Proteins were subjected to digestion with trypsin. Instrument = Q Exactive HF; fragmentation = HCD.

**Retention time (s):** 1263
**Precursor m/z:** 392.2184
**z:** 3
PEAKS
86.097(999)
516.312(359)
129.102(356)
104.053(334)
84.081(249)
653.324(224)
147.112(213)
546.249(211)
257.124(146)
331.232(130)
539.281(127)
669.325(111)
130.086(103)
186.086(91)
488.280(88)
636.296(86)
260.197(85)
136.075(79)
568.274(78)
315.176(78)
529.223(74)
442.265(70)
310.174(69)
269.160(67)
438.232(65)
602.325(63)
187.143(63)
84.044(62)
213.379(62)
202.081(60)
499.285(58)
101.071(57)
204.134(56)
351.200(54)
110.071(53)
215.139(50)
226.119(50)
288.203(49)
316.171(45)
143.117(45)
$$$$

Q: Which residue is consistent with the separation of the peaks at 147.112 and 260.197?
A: Peak-to-peak difference 113.085; matches leucine or isoleucine (L/I), residue mass 113.084.

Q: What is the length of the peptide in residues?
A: Its length is 11 residues.

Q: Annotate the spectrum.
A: immonium Q-NH3 (84.04), immonium K-NH3 (84.08), immonium L/I (86.10), immonium Q (101.07), y1-H2O (129.10), y1-NH3 (130.09), y1 (147.11), GQ internal (186.09), b2 (202.08), GQA internal (257.12), y2 (260.20), y3 (331.23), y4-NH3 (442.27), y5-NH3 (499.29), y5 (516.31), b5-NH3 (529.22), b5 (546.25)

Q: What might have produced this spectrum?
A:
1) SNKTDIGQALK | 99%